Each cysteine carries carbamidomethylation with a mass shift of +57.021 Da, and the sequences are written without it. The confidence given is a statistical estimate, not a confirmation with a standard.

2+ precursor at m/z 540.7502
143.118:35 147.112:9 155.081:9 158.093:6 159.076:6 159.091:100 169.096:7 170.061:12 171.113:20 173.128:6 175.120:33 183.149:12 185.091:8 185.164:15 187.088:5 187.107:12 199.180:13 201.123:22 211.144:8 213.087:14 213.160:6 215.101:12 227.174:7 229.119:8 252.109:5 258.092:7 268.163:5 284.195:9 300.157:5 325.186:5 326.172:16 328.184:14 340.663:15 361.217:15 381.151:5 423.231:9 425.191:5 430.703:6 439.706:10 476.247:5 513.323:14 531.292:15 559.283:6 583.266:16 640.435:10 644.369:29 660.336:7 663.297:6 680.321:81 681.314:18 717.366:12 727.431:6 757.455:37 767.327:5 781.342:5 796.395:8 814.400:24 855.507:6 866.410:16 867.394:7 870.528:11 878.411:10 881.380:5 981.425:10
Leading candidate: VDWPCFTR
Confidence: confident, 99%
Formula: C49H69N13O13S
Calculated monoisotopic mass: 1079.4859 Da
Error: -0.0 ppm
Share of listed intensity explained: 36%
Cleavages seen: 6 of 7
Protein: Sperm microtubule inner protein 8 (SPMIP8, Q6URK8)
Location: 123-130
Precursor neutral mass: 1079.486 Da
Ion assignments: 158.09 [y1-NH3+], 159.09 [immonium W], 175.12 [y1+], 187.11 [a2+], 215.10 [b2+], 340.66 [y5++], 423.23 [y3+], 425.19 [y6-NH3++], 583.27 [y4+], 663.30 [y5-NH3+], 680.32 [y5+], 866.41 [y6+], 981.43 [y7+]

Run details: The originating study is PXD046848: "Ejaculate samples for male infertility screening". The sample is from Homo sapiens. The study compares the proteome of whole ejaculate with the proteomes of seminal plasma and spermatozoa separated from the same ejaculate. The aim is to judge whether ejaculate can serve as a simple specimen for protein markers of male fertility. Semen came from three healthy normozoospermic fertile donors; each fraction was measured by label-free shotgun proteomics with technical replicate injections. Experimental condition: material: spermatozoa; clinical group: healthy normozoospermic fertile. Protein cleavage by trypsin. Data were collected on Q Exactive HF.